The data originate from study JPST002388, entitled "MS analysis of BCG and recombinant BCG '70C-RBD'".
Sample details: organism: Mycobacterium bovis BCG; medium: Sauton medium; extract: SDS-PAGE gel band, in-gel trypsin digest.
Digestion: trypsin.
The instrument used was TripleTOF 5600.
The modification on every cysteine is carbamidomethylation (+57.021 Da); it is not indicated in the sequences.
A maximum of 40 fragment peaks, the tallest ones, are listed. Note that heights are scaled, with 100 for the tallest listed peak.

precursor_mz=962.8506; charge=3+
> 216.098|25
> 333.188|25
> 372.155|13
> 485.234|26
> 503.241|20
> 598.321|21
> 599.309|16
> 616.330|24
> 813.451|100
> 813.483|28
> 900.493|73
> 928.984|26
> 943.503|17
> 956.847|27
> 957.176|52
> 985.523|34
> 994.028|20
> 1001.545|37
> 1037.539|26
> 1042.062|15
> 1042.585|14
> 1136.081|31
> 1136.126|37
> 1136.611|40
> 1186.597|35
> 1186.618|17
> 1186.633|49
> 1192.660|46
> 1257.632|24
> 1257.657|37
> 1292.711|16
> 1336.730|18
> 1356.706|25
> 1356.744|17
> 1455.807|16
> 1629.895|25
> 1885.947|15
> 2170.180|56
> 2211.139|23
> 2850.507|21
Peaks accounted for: y3+ +GTR (333.188), y8+ (813.451), y9+ +S (900.493), y10+ +T (1001.545), y12+ +GQ (1186.618), y13+ +A (1257.657), y14+ +V (1356.706), y15+ +V (1455.807), y18++ +TYH (928.984), y19++ +L (985.523), y20++ +I (1042.062), y21+ +S (2170.180), y22++ +T (1136.126), y23++ +L (1192.660), y25++ +SL (1292.711), b2+ +TN (216.098), b5+ +SSL (503.241), b6+ +L (616.330), b15+ (1629.895), b18++ +AGQ (943.503), b19++ +T (994.028), b20++ +S (1037.539), b4-H2O+ (372.155), b5-H2O+ (485.234), b6-H2O+ (598.321), b6-NH3+ (599.309), parent-H2O+++ (956.847), parent-NH3+++ (957.176)
Putative peptide: TNSSLLTSILTYHVVAGQTSPANVVGTR
Chance of being right: 99%
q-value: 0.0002 | Order taken from the database: T1-N2, S4-L5, T11-H13, G17-Q18, P21-V25, G26-R28